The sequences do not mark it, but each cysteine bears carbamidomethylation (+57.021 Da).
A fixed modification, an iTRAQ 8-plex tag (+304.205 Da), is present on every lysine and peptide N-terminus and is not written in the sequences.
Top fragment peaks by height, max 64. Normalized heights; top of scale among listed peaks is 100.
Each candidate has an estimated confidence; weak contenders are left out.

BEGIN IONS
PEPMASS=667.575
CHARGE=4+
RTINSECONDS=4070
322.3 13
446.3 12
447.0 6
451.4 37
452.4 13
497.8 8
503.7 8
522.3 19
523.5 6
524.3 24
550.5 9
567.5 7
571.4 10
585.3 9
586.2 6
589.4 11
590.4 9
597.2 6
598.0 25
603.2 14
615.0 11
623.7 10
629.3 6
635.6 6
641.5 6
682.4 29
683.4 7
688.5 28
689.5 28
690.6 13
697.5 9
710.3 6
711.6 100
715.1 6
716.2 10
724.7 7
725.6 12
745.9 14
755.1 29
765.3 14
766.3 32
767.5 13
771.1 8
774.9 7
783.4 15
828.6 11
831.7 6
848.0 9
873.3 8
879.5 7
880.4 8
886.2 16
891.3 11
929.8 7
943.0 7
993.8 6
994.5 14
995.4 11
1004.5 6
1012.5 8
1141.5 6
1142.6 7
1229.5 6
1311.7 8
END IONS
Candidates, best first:
- SVREDGVFNISM[+15.9949]DNTCSLFR | 99%
PTMs: oxidation on M12
Molecular formula: C105[13C]7H179N32[15N]O38S2
Matched intensity: 52%
Backbone bonds with an ion: 11 of 19
Neutral mass: 2666.271 Da
Residues the ladder does not order: S1-D5, G6-V7, N9-I10, S17-L18, F19-R20
Ion assignments: b10^2 711.6, y6-NH3 766.3, y5 682.4, b11^2 755.1, b8^2 598.0, b7^2 524.3, y4 522.3, b13^2 886.2, y6 783.4, b11-H2O^2 745.9, y8-H2O 994.5, y2 322.3, y6-NH3+i 767.5, b5^2 446.3, y10-H2O^2 615.0, b12^2 828.6, y10^2 623.7, y8 1012.5, y5+i 683.4, y7-H2O 879.5, y9-NH3 1142.6, b14^2 943.0, y10-NH3 1229.5, b15^2 993.8, y9-H2O 1141.5

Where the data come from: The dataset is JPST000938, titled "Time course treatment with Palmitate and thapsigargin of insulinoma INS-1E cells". Sample organism: Rattus rattus. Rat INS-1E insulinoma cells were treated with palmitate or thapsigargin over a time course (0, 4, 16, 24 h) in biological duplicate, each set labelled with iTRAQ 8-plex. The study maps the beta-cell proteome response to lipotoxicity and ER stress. Sample conditions: material: INS-1E insulinoma cells; strain: INS-1E. Digest: trypsin. The fragmentation method was CID, and the measurements were made on LTQ Orbitrap Velos. Low-resolution MS/MS; allow 0.5 m/z on fragment masses.